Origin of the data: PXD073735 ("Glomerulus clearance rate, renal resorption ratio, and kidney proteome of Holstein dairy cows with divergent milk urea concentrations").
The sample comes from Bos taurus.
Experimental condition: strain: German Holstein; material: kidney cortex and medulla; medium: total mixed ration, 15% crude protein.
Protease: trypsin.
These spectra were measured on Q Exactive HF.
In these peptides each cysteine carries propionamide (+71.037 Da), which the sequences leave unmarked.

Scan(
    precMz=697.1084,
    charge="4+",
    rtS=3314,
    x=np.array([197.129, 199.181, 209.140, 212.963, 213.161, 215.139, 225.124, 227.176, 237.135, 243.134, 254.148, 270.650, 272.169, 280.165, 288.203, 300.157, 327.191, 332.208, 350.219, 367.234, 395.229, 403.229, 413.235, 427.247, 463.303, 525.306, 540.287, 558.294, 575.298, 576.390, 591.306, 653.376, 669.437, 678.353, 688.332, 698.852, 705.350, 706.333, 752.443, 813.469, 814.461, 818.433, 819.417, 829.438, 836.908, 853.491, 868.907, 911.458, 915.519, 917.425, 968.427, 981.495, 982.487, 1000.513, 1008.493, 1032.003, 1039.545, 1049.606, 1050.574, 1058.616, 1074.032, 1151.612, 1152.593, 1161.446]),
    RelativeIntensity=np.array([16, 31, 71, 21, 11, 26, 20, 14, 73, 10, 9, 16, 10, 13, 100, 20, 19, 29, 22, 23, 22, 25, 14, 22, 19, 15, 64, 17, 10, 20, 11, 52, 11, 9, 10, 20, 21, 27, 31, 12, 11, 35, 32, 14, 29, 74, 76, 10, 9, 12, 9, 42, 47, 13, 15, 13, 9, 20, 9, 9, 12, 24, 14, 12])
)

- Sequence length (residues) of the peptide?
  The peptide has 25 residues.

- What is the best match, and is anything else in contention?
  HVIIIM(ox)TDGLHNM(ox)GGDPVTVIHDIR
Match confidence: confident
Lower-ranked matches: -

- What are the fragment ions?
  288.203: y2, 868.907: b16²⁺, 853.491: y7, 237.135: b2, 209.140: a2, 540.287: y4, 653.376: y5, 981.495: y18²⁺, 199.181: internal II-CO, 752.443: y6, 332.208: b3-H2O, 403.229: y3, 350.219: b3, 427.247: y7²⁺, 1049.606: y9, 576.390: b5, 327.191: y5²⁺, 463.303: b4, 197.129: internal PV, 270.650: y4²⁺, 1008.493: b19-H2O²⁺, 525.306: y9²⁺, 227.176: internal II, 1032.003: y19²⁺, 917.425: b17²⁺, 213.161: internal VI, 688.332: y19³⁺

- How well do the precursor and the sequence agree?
  The calculated m/z is 697.1086, so the error is -0.2 ppm.

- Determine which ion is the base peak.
  m/z 288.203 = y2; the last 2 residues (IR), charge 1+.